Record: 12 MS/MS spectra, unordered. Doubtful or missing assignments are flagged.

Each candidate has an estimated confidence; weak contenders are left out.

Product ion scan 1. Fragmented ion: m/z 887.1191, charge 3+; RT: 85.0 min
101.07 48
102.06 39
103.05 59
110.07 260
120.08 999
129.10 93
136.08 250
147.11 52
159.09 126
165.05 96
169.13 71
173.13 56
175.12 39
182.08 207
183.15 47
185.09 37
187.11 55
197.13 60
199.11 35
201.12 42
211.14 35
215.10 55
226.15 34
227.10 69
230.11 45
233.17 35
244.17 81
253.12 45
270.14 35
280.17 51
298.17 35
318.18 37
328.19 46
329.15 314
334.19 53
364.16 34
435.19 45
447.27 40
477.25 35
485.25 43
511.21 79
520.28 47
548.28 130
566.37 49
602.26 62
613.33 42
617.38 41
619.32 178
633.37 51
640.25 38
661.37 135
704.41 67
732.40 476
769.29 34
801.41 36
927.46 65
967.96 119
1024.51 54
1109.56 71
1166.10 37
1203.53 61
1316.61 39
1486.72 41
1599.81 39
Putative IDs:
1. LPEHALAPPSGGDEETPVHIIGLFY [high]
Modifications: none
Species: Drosophila melanogaster
Matched peaks: 120.08 immonium F; 732.40 b7; 329.15 y2; 110.07 immonium H; 136.08 immonium Y; 182.08 y1; 619.32 int. PEHALA; 661.37 b6; 548.28 b5; 967.96 b19^2; 511.21 int. PPSGGD; 169.13 int. PV-CO; 1109.56 b22^2; 227.10 int. PE; 704.41 a7; 197.13 int. PV; 1024.51 b20^2; 334.19 int. PVH; 280.17 int. TPV-H2O; 633.37 a6; 520.28 a5; 183.15 a2; 617.38 int. PVHIIG; 447.27 int. PVHI; 102.06 immonium E; 318.18 int. GLF; 1166.10 b23^2; 185.09 int. PS; 477.25 b4; 211.14 b2; 298.17 int. TPV; 199.11 int. TP; 364.16 int. PEH

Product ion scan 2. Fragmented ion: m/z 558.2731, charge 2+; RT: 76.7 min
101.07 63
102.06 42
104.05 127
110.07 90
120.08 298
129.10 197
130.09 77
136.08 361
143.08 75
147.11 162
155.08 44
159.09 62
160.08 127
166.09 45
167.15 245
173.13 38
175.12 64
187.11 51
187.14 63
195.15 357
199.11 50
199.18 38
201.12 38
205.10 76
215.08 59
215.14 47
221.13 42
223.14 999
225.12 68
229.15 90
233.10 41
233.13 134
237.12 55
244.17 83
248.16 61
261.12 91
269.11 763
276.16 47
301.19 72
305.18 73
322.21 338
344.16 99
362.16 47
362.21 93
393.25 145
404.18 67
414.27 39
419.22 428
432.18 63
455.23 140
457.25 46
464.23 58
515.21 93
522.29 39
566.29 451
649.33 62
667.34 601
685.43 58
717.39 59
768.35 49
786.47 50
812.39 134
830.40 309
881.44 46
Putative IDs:
1. MTLMDFVEK picked at isotope +2 [moderate]
Matched peaks: 120.08 immonium F; 129.10 y1-H2O; 147.11 y1; 104.05 immonium M; 130.09 y1-NH3; 205.10 a2; 215.08 b2-H2O; 768.35 y6; 276.16 y2; 881.44 y7; 102.06 immonium E; 233.10 b2; 522.29 y4

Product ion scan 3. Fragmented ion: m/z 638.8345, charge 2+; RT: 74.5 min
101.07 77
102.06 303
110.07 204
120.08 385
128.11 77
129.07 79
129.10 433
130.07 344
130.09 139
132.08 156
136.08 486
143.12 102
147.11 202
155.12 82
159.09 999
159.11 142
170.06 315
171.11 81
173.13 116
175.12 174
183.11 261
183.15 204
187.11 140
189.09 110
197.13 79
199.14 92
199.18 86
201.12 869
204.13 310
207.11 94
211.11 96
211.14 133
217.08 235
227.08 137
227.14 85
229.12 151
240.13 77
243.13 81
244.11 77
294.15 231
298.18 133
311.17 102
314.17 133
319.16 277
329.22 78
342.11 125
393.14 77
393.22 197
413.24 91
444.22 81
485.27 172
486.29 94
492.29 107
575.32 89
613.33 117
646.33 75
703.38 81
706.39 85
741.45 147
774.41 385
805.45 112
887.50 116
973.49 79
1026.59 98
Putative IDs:
1. WGN[+0.9840]IVDVVVM[+15.9949]K [high]
Modifications: deamidation on N3 and oxidation on M10
Matched peaks: 159.09 immonium W; 129.10 y1-H2O; 294.15 y2; 147.11 y1; 393.22 y3; 741.45 y7-CH4SO; 130.09 y1-NH3; 342.11 b3-NH3; 805.45 y7; 492.29 y4; 1026.59 y10-CH4SO; 706.39 y6; 329.22 y3-CH4SO; 244.11 b2

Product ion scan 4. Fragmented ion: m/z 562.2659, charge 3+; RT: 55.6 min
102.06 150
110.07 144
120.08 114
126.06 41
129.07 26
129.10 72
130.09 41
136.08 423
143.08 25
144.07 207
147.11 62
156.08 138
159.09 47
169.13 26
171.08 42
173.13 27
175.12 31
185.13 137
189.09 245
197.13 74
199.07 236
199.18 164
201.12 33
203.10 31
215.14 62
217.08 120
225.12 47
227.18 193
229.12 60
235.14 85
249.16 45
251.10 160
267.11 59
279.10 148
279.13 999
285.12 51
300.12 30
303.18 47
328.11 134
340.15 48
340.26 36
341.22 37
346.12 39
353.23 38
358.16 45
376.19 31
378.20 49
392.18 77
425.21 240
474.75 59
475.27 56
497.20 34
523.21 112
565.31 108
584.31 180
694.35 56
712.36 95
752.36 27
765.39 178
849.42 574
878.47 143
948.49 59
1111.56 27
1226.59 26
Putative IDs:
1. DTELDYVPVRPDEH [very high]
Modifications: none
Species: Drosophila melanogaster
Matched peaks: 849.42 y7; 136.08 immonium Y; 189.09 a2; 425.21 y7^2; 199.07 b2-H2O; 102.06 immonium E; 110.07 immonium H; 156.08 y1; 328.11 b3-H2O; 217.08 b2; 565.31 int. PVRPD; 392.18 int. LDY; 948.49 y8; 474.75 y8^2; 267.11 y2-H2O; 694.35 int. PVRPDE; 285.12 y2; 340.15 int. ELD-H2O; 358.16 int. ELD; 346.12 b3; 353.23 int. PVR; 497.20 y4; 1111.56 y9; 752.36 y6; 1226.59 y10

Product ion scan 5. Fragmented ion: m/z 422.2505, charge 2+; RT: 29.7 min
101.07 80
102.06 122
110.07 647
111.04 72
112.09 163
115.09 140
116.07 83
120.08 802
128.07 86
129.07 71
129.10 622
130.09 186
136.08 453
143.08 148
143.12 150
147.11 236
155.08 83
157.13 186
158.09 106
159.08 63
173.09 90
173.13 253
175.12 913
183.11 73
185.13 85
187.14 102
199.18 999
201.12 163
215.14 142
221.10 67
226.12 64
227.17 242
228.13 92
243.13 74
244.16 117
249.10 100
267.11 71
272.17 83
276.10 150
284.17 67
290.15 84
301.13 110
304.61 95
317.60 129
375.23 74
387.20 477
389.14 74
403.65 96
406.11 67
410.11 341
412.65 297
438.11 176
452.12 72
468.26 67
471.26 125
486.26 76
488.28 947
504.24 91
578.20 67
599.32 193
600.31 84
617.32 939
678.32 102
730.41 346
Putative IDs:
1. LLQ[+0.9840]NQVK [high]
Modifications: deamidation on Q3
Species: Drosophila melanogaster
Matched peaks: 199.18 a2; 488.28 y4; 617.32 y5; 129.10 y1-H2O; 730.41 y6; 227.17 b2; 147.11 y1; 130.09 y1-NH3; 471.26 y4-NH3; 101.07 immonium Q

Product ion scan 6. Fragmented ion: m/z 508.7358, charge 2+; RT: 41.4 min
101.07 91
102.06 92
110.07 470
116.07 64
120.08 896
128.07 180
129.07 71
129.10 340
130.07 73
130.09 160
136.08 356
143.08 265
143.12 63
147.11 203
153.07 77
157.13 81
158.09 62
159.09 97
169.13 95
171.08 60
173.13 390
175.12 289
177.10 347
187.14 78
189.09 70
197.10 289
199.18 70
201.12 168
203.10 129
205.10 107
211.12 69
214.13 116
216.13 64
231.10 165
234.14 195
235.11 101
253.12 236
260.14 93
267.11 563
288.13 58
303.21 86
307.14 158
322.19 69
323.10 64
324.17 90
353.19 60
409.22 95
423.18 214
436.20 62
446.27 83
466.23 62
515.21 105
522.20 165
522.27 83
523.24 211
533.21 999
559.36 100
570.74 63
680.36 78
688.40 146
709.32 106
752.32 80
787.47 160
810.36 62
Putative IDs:
1. GFTWSSDSK picked at isotope +2 [very high]
Modifications: none
Species: Drosophila melanogaster
Matched peaks: 120.08 immonium F; 177.10 a2; 129.10 y1-H2O; 253.12 y5-H2O^2; 523.24 y5; 147.11 y1; 234.14 y2; 130.09 y1-NH3; 205.10 b2; 709.32 y6; 159.09 immonium W; 216.13 y2-H2O; 810.36 y7; 436.20 y4; 288.13 b3-H2O

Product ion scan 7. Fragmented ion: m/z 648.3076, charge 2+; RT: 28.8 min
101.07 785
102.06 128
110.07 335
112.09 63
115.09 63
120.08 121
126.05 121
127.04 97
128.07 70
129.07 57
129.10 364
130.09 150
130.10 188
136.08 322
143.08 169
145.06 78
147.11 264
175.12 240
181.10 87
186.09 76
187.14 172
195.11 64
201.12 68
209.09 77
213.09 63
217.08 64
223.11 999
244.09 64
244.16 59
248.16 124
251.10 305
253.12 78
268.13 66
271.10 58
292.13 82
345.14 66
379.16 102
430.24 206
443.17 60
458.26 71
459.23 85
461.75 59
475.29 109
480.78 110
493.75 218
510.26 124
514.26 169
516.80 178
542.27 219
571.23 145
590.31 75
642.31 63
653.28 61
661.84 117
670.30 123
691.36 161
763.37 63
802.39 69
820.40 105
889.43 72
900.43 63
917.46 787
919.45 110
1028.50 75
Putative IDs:
1. SYQPETDQVTK [very high]
Modifications: none
Matched peaks: 223.11 a2; 917.46 y8; 101.07 immonium Q; 129.10 y1-H2O; 136.08 immonium Y; 251.10 b2; 147.11 y1; 514.26 y9-H2O^2; 691.36 y6; 130.09 y1-NH3; 571.23 int. PETDQ; 102.06 immonium E; 248.16 y2; 670.30 int. PETDQV; 475.29 y4; 820.40 y7; 379.16 b3; 459.23 y8^2; 292.13 int. YQ; 1028.50 y9-NH3; 590.31 y5; 458.26 y4-NH3; 802.39 y7-H2O; 201.12 int. VT; 345.14 int. TDQ; 217.08 int. TD; 244.09 int. DQ; 900.43 y8-NH3; 443.17 int. PETD

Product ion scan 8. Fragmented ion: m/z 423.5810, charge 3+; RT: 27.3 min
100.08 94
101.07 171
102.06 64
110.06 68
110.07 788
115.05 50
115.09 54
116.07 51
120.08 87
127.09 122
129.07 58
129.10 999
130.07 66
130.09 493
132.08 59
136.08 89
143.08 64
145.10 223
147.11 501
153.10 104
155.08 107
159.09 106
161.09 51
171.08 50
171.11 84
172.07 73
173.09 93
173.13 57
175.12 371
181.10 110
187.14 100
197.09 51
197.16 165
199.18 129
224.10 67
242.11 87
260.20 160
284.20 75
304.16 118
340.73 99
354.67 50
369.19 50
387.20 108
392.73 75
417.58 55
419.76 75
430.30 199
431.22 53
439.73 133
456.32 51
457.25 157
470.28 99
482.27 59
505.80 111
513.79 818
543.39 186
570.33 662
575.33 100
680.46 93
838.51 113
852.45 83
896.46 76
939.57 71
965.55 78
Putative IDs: no confident match

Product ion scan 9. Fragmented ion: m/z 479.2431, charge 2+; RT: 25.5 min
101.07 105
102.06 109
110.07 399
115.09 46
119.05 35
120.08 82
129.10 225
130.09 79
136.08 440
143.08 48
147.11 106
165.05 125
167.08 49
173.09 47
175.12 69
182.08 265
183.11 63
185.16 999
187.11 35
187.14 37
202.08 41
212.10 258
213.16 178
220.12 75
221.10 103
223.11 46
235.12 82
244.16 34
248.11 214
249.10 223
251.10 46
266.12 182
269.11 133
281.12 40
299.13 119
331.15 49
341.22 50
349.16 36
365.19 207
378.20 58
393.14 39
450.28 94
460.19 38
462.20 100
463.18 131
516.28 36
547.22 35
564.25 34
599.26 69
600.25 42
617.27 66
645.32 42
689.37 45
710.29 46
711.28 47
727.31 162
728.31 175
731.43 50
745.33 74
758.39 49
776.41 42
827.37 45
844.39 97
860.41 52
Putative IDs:
1. LVQHPNSY [very high]
Modifications: none
Species: Drosophila melanogaster
Matched peaks: 185.16 a2; 136.08 immonium Y; 110.07 immonium H; 182.08 y1; 212.10 int. PN; 365.19 int. VQH; 266.12 int. QH; 213.16 b2; 728.31 y6-NH3; 727.31 y6-H2O; 269.11 y2; 463.18 y4-NH3; 299.13 int. PNS; 101.07 immonium Q; 462.20 y4-H2O; 844.39 y7; 235.12 int. HP; 745.33 y6; 599.26 y5-H2O; 617.27 y5; 341.22 b3; 758.39 b7-H2O; 251.10 y2-H2O; 827.37 y7-NH3; 689.37 b6; 776.41 b7; 202.08 int. NS; 281.12 int. PNS-H2O; 349.16 int. HPN

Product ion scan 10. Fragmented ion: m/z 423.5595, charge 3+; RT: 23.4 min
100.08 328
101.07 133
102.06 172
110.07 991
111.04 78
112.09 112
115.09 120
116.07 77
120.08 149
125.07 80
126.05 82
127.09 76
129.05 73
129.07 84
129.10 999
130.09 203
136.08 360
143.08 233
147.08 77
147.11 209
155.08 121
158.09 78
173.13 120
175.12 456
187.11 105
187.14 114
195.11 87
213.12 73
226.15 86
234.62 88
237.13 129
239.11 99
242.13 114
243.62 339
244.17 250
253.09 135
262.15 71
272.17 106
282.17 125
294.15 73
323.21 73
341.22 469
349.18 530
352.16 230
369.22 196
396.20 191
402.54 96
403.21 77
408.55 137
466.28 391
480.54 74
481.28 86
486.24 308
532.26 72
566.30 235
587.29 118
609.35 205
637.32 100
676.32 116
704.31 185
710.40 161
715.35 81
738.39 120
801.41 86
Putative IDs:
1. RNFNNGPPPPR picked at isotope +3 [moderate]
2. RNFNN[+0.9840]GPPPPR picked at isotope +2 [very low]
Species: Drosophila melanogaster
Matched peaks (best match): 175.12 y1; 466.28 y4; 352.16 b6^2; 369.22 y3; 120.08 immonium F; 282.17 y5^2; 112.09 immonium R-NH3; 272.17 y2; 158.09 y1-NH3; 532.26 b4

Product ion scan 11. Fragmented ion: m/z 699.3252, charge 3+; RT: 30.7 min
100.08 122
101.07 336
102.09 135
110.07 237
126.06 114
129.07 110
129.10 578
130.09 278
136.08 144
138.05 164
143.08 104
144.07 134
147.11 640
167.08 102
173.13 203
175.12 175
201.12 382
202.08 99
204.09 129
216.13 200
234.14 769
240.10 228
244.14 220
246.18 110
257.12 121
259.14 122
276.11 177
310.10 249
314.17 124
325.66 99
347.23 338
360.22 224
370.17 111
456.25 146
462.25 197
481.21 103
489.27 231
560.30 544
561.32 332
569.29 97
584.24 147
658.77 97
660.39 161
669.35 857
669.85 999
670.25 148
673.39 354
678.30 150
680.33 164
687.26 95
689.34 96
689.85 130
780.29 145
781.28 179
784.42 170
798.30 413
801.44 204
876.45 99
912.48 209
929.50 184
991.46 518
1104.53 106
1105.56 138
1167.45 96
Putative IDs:
1. SNN[+0.9840]HTDQPSGQQQLAENVK [moderate]
2. SN[+0.9840]NHTDQPSGQQQLAENVK [very low]
Species: Drosophila melanogaster
Matched peaks (best match): 147.11 y1; 129.10 y1-H2O; 560.30 y5; 798.30 b7; 673.39 y6; 101.07 immonium Q; 130.09 y1-NH3; 110.07 immonium H; 489.27 y4; 360.22 y3; 912.48 y8-NH3; 801.44 y7; 929.50 y8; 781.28 b7-NH3; 784.42 y7-NH3; 670.25 b6; 584.24 b11^2; 456.25 y8-H2O^2; 780.29 b7-H2O; 314.17 int. LAE; 370.17 int. QPSG; 246.18 y2; 202.08 b2; 1167.45 b11

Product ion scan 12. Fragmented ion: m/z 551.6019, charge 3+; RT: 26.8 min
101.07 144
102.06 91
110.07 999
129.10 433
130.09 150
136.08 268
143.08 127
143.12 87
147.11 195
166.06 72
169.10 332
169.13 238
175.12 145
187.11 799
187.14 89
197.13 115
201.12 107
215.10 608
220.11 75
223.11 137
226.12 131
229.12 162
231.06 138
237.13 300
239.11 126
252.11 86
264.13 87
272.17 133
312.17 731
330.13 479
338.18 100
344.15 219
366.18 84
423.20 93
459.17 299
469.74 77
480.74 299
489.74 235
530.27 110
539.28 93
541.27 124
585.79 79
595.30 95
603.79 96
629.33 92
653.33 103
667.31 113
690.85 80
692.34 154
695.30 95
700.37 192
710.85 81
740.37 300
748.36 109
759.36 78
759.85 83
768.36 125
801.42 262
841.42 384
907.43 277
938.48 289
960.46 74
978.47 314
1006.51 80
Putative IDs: unknown

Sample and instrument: Organism of origin: Drosophila melanogaster. Digested with trypsin. Precursors were fragmented using HCD; instrument: Q Exactive.